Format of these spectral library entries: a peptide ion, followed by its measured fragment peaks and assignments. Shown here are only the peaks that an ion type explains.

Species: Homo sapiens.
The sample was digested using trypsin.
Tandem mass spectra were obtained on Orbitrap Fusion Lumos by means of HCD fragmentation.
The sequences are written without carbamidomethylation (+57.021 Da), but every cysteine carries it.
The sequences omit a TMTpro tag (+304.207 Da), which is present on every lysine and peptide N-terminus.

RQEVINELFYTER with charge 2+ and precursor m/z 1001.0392
120.081 : 87 <imm F>
175.119 : 920 <y1>
287.135 : 141 <y2-NH3>
388.184 : 101 <y3-NH3>
405.209 : 92 <y3>
461.316 : 256 <b1>
551.245 : 68 <y4-NH3>
587.331 : 446 <b7(2+)>
643.872 : 252 <b8(2+)>
644.374 : 362 <b8(2+)+i>
690.423 : 113 <a3>
717.408 : 224 <b9(2+)>
798.936 : 144 <b10(2+)>
799.439 : 231 <b10(2+)+i>
800.458 : 107 <b4-NH3>
828.425 : 249 <y6>
992.532 : 1000 <prec-NH3(2+)>
1044.611 : 90 <b6>
1173.654 : 356 <b7>
1283.661 : 194 <y10>
1284.666 : 306 <y10+i>
1286.739 : 144 <b8>
1405.813 : 82 <a9>
1433.801 : 96 <b9>
1540.753 : 165 <y12>
1809.919 : 77 <b12-NH3>
1826.945 : 157 <b12>
P(correct): 0.99

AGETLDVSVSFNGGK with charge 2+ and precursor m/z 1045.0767
305.215 : 254 <cleaved tag>
348.258 : 113 <a1>
376.252 : 329 <b1>
451.322 : 189 <y1>
508.344 : 168 <y2>
562.317 : 281 <b3>
565.365 : 407 <y3>
663.366 : 306 <b4>
679.408 : 289 <y4>
776.450 : 205 <b5>
826.476 : 283 <y5>
891.477 : 1000 <b6>
913.509 : 724 <y6>
990.546 : 571 <b7>
1012.578 : 246 <y7>
1036.073 : 236 <prec-H2O(2+)>
1059.566 : 124 <b8-H2O>
1077.577 : 442 <b8>
1099.610 : 648 <y8>
1158.635 : 263 <b9-H2O>
1176.647 : 190 <b9>
1198.679 : 404 <y9>
1263.680 : 144 <b10>
1313.707 : 246 <y10>
1426.790 : 129 <y11>
1524.787 : 164 <b12>
1713.900 : 132 <y14>
P(correct): 0.99

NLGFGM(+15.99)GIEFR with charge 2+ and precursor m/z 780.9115
158.092 : 15 <y1-NH3>
175.119 : 46 <y1>
305.161 : 25 <y2-NH3>
305.215 : 12 <cleaved tag>
322.188 : 114 <y2>
391.263 : 16 <a1>
419.258 : 65 <b1>
451.230 : 10 <y3>
504.347 : 19 <a2>
532.342 : 33 <b2>
589.363 : 33 <b3>
621.336 : 34 <y5>
708.437 : 58 <a4>
736.432 : 31 <b4>
748.913 : 1000 <prec-CH4SO(2+)>
761.394 : 19 <y7-CH4SO>
771.907 : 10 <prec-H2O(2+)>
793.454 : 31 <b5>
876.490 : 14 <b6-CH4SO>
908.463 : 14 <y8-CH4SO>
933.512 : 28 <b7-CH4SO>
965.484 : 59 <y9-CH4SO>
997.509 : 19 <b7>
1029.482 : 14 <y9>
1046.596 : 21 <b8-CH4SO>
1078.567 : 41 <y10-CH4SO>
1175.637 : 42 <b9-CH4SO>
1239.633 : 11 <b9>
1368.687 : 11 <b10-H2O>
1369.690 : 14 <b10-NH3>
1370.695 : 15 <b10-NH3+i>
P(correct): 0.99

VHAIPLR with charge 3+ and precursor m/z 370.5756
110.072 : 817 <imm H>
157.109 : 11 <y1-H2O>
158.093 : 50 <y1-NH3>
175.119 : 378 <y1>
181.109 : 23 <int(HA-CO)>
183.149 : 147 <int(IP-CO)>
193.132 : 27 <y3(2+)>
209.103 : 58 <int(HA)>
211.144 : 84 <int(IP)>
271.175 : 595 <b2(2+)>
288.203 : 52 <y2>
305.215 : 146 <cleaved tag>
306.693 : 61 <b3(2+)>
322.188 : 20 <int(HAI)>
353.722 : 36 <y6(2+)>
367.246 : 28 <y3-H2O>
368.230 : 207 <y3-NH3>
376.288 : 261 <a1>
385.256 : 451 <y3>
404.284 : 1000 <b1>
481.314 : 15 <y4-NH3>
498.340 : 141 <y4>
513.348 : 42 <a2>
541.342 : 148 <b2>
569.377 : 234 <y5>
584.384 : 13 <a3>
612.379 : 39 <b3>
706.436 : 59 <y6>
P(correct): 0.99

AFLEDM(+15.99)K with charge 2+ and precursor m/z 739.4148
305.214 : 82 <cleaved tag>
348.256 : 65 <a1>
376.251 : 166 <b1>
451.320 : 58 <y1>
495.325 : 47 <a2>
523.320 : 135 <b2>
534.357 : 139 <y2-CH4SO>
598.356 : 71 <y2>
608.409 : 24 <a3>
636.404 : 93 <b3>
649.384 : 85 <y3-CH4SO>
707.415 : 1000 <prec-CH4SO(2+)>
713.382 : 33 <y3>
730.410 : 12 <prec-H2O(2+)>
737.453 : 21 <a4>
765.446 : 102 <b4>
778.427 : 60 <y4-CH4SO>
842.425 : 21 <y4>
852.479 : 52 <a5>
880.473 : 228 <b5>
891.511 : 55 <y5-CH4SO>
955.508 : 26 <y5>
963.510 : 31 <b6-CH4SO>
1027.517 : 13 <b6>
1038.578 : 96 <y6-CH4SO>
1102.577 : 34 <y6>
P(correct): 0.99

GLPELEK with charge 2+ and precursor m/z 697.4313
305.214 : 175 <cleaved tag>
334.242 : 16 <a1>
340.187 : 33 <int(LPE)>
362.236 : 373 <b1>
447.326 : 307 <a2>
451.321 : 373 <y1>
460.277 : 18 <y5(2+)>
469.230 : 33 <int(PELE)>
475.321 : 711 <b2>
562.354 : 18 <y2-H2O>
572.372 : 16 <b3>
580.364 : 185 <y2>
673.422 : 32 <a4>
688.427 : 45 <prec-H2O(2+)>
693.448 : 182 <y3>
701.416 : 229 <b4>
786.506 : 36 <a5>
814.500 : 154 <b5>
822.491 : 61 <y4>
901.534 : 28 <y5-H2O>
915.551 : 29 <a6>
919.544 : 1000 <y5>
943.544 : 224 <b6>
1032.628 : 104 <y6>
P(correct): 0.99